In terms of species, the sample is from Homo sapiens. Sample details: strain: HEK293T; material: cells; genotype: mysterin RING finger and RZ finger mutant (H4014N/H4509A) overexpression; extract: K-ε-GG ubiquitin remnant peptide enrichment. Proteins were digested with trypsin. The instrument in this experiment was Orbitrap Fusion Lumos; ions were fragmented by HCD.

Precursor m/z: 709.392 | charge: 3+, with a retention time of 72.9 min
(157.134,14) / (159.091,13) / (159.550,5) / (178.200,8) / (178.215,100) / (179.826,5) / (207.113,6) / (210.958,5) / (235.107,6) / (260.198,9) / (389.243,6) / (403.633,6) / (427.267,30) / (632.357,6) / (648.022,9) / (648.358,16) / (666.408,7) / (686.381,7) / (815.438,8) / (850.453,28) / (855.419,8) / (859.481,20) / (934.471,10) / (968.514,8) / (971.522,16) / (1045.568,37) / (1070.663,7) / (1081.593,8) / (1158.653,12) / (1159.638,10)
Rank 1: ALK[GG]AQNDLIWNIKDELK [99%]
Elemental formula: C95H156N26O29
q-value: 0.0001
Species: Homo sapiens
Observed mass: 2125.154 Da
Stretches of unproven order: A1-L2, A4-D7, N11-I12, K13-D14, L16-K17
Explained peaks: y8 at 1045.568, b3 at 427.267, y14(2+) at 850.453, y7 at 859.481, y15(2+) at 971.522, a2 at 157.134, imm W at 159.091, y9 at 1158.653, y2 at 260.198, b8 at 968.514, b9 at 1081.593, b7 at 855.419, y5 at 632.357, y3 at 389.243